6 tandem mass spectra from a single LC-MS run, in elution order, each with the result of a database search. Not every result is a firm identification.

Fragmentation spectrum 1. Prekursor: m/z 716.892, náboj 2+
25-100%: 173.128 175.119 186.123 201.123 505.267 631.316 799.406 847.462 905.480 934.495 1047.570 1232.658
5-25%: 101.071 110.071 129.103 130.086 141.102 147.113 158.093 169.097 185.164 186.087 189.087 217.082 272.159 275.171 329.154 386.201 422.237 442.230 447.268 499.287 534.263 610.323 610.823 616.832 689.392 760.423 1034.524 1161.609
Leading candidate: unknown

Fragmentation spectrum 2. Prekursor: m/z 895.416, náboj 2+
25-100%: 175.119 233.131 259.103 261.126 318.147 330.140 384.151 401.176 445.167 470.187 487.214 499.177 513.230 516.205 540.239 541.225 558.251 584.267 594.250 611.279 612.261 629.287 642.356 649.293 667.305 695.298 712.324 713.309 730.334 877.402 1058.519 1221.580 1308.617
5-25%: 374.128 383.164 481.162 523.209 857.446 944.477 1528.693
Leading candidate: M(ox)LGYSYNSTNPQEIR with an M+1 precursor
Estimated probability: 0.99
Formula: C76H117N21O27S | Theoretical neutral mass: 1787.8148 Da | Intensity explained: 25% | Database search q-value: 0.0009
Identified fragments:
  175.119 y1
  233.131 a2
  261.126 b2
  318.147 b3
  642.356 y5
  667.305 b6-CH4SO
  857.446 y7
  944.477 y8
  1058.519 y9
  1221.580 y10
  1308.617 y11
  1528.693 y13

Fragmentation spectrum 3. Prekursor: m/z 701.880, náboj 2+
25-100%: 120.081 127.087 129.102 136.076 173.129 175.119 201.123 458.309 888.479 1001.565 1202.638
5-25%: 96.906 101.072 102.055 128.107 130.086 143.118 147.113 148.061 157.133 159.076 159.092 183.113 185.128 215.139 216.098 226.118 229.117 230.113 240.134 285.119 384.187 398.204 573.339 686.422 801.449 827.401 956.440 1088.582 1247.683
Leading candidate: none found

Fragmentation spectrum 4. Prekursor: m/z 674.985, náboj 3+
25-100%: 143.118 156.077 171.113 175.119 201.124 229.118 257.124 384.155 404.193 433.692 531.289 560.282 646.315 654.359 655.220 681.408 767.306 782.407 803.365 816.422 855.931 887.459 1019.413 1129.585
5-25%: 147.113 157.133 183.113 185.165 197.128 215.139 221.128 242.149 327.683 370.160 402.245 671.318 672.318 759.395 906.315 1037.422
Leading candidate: GGTGPM(ox)DEYLVAGIDEINR
Estimated probability: 0.90
Formula: C85H135N23O32S | Theoretical neutral mass: 2021.9364 Da | Intensity explained: 33% | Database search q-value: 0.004
Identified fragments:
  175.119 y1
  242.149 AGI internal
  402.245 y3
  531.289 y4
  646.315 y5
  759.395 y6
  816.422 y7
  887.459 y8
  1019.413 b10-H2O
  1037.422 b10

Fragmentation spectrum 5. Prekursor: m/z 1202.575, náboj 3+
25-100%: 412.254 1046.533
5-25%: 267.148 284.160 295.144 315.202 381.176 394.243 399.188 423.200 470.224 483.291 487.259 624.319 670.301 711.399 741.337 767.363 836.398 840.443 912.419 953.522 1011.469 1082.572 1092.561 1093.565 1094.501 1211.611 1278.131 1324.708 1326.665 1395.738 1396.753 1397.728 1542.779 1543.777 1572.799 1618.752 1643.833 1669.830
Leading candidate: SQ(-nh3)SLVDGAAQAVYNKFPYTTQMQGPNYASTAEGK
Estimated probability: 0.35
Alternative assignments: anything else [0.65]
Identified fragments:
  381.176 b4-H2O
  399.188 b4
  670.301 b7
  741.337 b8
  1011.469 b11
  1094.501 y11

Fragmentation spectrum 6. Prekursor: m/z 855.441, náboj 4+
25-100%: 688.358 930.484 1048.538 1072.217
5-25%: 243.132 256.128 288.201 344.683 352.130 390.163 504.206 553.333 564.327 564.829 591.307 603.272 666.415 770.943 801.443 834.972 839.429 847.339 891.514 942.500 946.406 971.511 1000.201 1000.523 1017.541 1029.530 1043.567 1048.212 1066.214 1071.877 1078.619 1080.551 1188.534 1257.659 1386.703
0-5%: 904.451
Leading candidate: GMYPTLAGLIVQN(deam)APYDKVEDVLEIPSLSER
Estimated probability: 0.70
Alternative assignments: GMYPTLAGLIVQ(deam)NAPYDKVEDVLEIPSLSER [0.15]; GMYPTLAGLIVQNAPYDKVEDVLEIPSLSER with an M+1 precursor [0.05]
Either deamidation, or the instrument picked a heavier isotope.
Identified fragments (best match):
  344.683 y6^2
  352.130 b3
  553.333 PTLAGL internal
  591.307 y5
  688.358 y6
  801.443 y7
  904.451 b9
  930.484 y8
  1017.541 b10
  1043.567 y9
  1257.659 y11
  1386.703 y12

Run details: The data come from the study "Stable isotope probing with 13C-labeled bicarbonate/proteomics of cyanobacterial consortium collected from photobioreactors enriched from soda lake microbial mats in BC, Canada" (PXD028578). Derived from Phormidium sp. OSCR. The sample: material: cell pellet; treatment: 13C-bicarbonate (2% 13C); setting: stirred photobioreactor, 16:8 h light:dark. Proteins were subjected to digestion with trypsin. The measurements used Q Exactive as the mass spectrometer and HCD for fragmentation.